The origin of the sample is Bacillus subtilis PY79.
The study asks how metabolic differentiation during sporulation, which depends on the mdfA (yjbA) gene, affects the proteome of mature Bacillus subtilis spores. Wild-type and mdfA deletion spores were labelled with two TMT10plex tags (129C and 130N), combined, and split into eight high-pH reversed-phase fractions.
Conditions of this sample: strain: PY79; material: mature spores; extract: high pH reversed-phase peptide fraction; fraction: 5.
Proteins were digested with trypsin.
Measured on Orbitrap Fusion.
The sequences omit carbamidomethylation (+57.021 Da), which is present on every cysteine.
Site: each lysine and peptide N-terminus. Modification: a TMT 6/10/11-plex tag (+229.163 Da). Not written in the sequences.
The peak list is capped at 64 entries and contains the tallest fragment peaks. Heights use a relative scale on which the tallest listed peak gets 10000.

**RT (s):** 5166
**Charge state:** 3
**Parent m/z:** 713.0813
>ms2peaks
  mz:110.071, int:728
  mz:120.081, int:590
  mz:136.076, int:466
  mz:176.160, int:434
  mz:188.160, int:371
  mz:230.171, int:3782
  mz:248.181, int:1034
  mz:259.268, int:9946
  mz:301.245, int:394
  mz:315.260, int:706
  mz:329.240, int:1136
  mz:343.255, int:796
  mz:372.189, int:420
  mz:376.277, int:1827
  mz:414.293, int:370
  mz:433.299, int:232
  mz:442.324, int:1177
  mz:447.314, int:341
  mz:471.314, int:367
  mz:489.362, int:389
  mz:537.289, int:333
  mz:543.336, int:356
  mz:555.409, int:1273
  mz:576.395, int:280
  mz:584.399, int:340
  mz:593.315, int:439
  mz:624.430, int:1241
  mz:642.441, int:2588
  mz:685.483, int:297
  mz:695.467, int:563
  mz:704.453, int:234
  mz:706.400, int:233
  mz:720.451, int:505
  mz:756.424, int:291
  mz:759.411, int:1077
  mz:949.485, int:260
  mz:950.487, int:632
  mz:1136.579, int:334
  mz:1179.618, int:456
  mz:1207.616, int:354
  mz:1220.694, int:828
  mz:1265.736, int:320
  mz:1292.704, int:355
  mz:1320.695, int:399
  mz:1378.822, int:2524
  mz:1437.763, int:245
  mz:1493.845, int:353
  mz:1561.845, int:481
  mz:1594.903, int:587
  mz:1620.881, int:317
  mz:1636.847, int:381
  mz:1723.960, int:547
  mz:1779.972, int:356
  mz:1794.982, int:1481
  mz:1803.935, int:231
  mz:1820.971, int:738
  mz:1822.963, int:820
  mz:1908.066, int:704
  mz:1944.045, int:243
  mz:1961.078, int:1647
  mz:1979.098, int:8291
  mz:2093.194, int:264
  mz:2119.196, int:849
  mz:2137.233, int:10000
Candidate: not identified